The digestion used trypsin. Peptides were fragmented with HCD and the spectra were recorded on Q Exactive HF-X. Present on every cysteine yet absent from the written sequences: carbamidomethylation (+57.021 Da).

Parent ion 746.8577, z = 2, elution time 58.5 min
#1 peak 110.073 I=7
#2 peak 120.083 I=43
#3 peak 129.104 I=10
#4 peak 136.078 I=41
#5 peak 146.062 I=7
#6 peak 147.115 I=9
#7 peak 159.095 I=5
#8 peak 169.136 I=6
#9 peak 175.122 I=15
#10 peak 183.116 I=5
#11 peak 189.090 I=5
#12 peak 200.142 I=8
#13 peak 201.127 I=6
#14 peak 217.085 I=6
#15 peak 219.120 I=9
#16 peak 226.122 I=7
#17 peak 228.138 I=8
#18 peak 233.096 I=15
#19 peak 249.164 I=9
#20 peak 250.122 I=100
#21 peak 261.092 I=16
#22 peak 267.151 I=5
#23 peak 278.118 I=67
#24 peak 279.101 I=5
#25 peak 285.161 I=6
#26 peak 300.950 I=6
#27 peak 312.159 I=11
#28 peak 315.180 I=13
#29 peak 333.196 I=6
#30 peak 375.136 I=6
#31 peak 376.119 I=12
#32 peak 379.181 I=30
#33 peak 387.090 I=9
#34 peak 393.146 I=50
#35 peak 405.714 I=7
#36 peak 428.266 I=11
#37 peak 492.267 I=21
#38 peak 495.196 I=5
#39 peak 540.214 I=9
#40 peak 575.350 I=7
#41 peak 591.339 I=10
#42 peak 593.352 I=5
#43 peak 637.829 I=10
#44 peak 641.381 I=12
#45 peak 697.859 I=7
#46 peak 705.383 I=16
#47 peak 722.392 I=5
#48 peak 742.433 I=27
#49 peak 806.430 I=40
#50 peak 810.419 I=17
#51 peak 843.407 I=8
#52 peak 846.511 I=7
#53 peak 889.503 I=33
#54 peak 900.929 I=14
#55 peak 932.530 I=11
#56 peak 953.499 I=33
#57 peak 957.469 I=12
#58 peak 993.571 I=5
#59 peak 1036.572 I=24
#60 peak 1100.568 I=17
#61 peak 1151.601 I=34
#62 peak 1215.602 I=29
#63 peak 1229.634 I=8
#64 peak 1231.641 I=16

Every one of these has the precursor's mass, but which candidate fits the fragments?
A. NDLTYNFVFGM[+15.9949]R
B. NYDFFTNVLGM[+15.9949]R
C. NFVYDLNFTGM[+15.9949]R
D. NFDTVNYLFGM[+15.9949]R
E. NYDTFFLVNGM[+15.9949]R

B
How many b and y ions does each candidate match? 2 for A, 12 for B, 2 for C, 2 for D and 7 for E.

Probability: 99%
Ions assigned:
120.083: imm(F)
136.078: imm(Y)
175.122: y1
250.122: a2
261.092: b2-17
278.118: b2
279.101: YD internal
315.180: y3-64
375.136: b3-18
376.119: b3-17
379.181: y3
393.146: b3
428.266: y4-64
492.267: y4
540.214: b4
591.339: y5
641.381: y6-64
705.383: y6
742.433: y7-64
806.430: y7
889.503: y8-64
953.499: y8
1036.572: y9-64
1100.568: y9
1151.601: y10-64
1215.602: y10